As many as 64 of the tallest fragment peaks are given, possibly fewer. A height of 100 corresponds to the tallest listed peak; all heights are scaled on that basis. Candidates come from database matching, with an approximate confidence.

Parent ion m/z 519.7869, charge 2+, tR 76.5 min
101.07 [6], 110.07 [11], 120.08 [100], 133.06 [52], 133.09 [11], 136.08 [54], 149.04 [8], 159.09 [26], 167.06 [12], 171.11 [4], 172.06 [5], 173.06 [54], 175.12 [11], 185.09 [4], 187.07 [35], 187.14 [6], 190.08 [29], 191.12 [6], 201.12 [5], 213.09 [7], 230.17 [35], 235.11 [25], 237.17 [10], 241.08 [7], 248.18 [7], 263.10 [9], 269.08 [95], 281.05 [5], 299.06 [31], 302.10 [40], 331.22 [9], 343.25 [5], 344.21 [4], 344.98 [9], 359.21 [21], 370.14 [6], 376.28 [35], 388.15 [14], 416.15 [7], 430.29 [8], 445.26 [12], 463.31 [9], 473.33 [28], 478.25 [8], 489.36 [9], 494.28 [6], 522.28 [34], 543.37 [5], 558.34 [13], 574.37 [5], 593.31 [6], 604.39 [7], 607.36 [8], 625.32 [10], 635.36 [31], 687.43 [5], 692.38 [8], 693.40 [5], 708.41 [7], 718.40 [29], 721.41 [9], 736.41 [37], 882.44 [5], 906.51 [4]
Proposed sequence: [TMT6plex]-EYLTIGN, almost certain
PTMs: a TMT 6/10/11-plex tag on the N-terminus
Calculated mass: 1037.5596 Da
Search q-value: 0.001
Measured neutral mass: 1037.559 Da
Order not fixed by the main ion series: none
What each peak is:
| m/z | ion |
|---|---|
| 133.06 | y1 |
| 136.08 | Y immonium |
| 173.06 | y2-17 |
| 190.08 | y2 |
| 230.17 | whole tag |
| 331.22 | a1 |
| 359.21 | b1 |
| 494.28 | a2 |
| 522.28 | b2 |
| 607.36 | a3 |
| 635.36 | b3 |
| 708.41 | a4 |
| 718.40 | b4-18 |
| 736.41 | b4 |
| 906.51 | b6 |

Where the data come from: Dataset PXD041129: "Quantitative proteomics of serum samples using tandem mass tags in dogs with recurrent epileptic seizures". The material is from Canis lupus. The peptides result from digestion with trypsin. Instrument of acquisition: Q Exactive.